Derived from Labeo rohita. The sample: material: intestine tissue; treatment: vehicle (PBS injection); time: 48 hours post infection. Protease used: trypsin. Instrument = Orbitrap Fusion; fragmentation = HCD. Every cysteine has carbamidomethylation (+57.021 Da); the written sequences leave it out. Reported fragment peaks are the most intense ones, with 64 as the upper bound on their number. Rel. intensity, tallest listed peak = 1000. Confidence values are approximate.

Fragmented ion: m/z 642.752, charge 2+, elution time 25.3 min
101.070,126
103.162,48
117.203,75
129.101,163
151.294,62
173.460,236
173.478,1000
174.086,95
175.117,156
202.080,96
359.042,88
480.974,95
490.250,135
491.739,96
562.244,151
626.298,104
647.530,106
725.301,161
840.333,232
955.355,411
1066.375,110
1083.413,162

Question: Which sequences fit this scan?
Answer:
#1 NSQDDYEEER (confident)

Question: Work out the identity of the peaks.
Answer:
Q immonium: 101.070
a2: 174.086
y1: 175.117
b2: 202.080
y4: 562.244
y5: 725.301
y6: 840.333
y7: 955.355
y8-NH3: 1066.375
y8: 1083.413

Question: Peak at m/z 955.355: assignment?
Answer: What appears at m/z 955.355 is y7, namely the last 7 residues (DDYEEER), charge 1+.